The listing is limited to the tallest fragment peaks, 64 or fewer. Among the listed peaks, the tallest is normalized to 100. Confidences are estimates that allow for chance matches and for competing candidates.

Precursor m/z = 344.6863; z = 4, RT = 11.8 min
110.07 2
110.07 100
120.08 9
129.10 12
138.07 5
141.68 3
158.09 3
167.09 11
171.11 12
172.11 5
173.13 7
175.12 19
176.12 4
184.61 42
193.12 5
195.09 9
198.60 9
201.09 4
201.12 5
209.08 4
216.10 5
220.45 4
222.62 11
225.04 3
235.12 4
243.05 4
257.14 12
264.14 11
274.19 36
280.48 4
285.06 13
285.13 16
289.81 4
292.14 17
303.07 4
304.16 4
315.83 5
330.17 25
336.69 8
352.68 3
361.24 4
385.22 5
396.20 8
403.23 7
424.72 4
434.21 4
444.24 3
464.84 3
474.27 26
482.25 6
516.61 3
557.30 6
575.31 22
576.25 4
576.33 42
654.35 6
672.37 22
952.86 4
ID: KFHPGHPTAEVR [99%]
PTMs: none | Formula: C62H94N20O16 | Precursor mass error: +0.3 ppm | Intensity explained: 58% | Bond coverage: 7 of 11 | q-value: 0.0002 | Species: Salmo salar | Observed mass: 1374.716 Da | Stretches of unproven order: K1-H3, P4-H6
Ion assignments: y1 +R (175.12), y2 +V (274.19), y3 +E (403.23), y4 +A (474.27), y5 +T (575.31), y6 +P (672.37), y6^2+ (336.69), y9^2+ +PGH (482.25), b6^2+ (352.68), y1-NH3 (158.09), y3-H2O (385.22), y5-H2O (557.30), y6-H2O (654.35), y8-H2O^2+ (424.72), b3-NH3 (396.20), b3-NH3^2+ (198.60), int GH-CO (167.09), int GH (195.09), int AE (201.09), int HP (235.12), int FH-CO (257.14), int FH (285.13), int HPG (292.14), immonium H (110.07), immonium F (120.08)

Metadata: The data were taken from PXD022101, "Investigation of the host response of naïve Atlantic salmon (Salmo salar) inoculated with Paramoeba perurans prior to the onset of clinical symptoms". The sample material stems from Salmo salar. The sample: material: blood serum. The proteins were cleaved with trypsin. Mass spectrometer Q Exactive, fragmentation HCD.